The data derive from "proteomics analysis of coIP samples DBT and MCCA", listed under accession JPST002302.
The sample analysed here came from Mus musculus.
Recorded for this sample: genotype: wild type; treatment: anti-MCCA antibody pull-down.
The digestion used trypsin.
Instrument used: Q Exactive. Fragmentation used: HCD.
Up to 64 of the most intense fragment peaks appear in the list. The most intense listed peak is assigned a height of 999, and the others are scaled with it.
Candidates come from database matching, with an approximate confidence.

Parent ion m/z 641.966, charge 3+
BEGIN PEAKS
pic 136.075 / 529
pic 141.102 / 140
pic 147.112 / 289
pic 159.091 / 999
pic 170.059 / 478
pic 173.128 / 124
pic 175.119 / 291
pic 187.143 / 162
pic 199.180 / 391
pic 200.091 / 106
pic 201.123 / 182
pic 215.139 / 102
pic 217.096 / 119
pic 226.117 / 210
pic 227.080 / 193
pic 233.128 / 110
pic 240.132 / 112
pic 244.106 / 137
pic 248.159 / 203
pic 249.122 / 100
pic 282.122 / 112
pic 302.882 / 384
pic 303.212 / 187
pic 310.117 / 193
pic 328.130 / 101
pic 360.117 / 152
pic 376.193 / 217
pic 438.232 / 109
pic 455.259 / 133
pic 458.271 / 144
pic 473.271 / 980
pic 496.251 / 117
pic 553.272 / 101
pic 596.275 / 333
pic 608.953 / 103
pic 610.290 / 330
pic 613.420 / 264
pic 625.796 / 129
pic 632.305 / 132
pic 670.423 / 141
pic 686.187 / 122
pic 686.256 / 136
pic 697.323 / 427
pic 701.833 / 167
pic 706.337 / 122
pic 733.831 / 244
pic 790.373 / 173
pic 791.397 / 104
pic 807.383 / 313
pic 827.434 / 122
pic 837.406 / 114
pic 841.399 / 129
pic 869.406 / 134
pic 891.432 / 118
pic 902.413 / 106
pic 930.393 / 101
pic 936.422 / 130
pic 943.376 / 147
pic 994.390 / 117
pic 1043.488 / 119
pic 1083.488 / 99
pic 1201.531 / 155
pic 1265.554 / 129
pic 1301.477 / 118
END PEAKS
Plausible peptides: unknown